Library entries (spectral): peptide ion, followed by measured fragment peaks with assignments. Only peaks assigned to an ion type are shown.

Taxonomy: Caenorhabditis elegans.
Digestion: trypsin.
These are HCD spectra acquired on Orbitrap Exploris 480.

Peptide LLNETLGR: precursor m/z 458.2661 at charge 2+
175.118 50 y1
199.179 615 a2
227.174 161 b2
228.134 30 int LN
232.139 57 y2
244.093 38 int NE
341.216 26 b3
345.224 58 y3
446.270 168 y4
557.299 26 y5-H2O
575.311 149 y5
671.349 38 y6-H2O
672.328 115 y6-NH3
689.354 999 y6
785.407 40 y7-NH3
802.438 183 y7
Certainty: 99%

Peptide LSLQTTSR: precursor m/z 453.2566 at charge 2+
173.127 645 a2
175.118 236 y1
183.112 140 b2-H2O
201.122 414 b2
242.149 129 int LQ
287.651 89 y5-H2O++
296.197 92 b3-H2O
344.193 95 y6-H2O++
353.199 90 y6++
363.199 131 y3
464.244 749 y4
574.292 116 y5-H2O
575.279 147 y5-NH3
592.302 880 y5
705.386 685 y6
774.409 113 y7-H2O
792.416 999 y7
Certainty: 99%

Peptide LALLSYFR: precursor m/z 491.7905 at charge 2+
157.133 458 a2
185.128 914 b2
298.208 472 b3
572.281 999 y4
685.367 622 y5
798.445 853 y6
869.484 461 y7
Certainty: 99%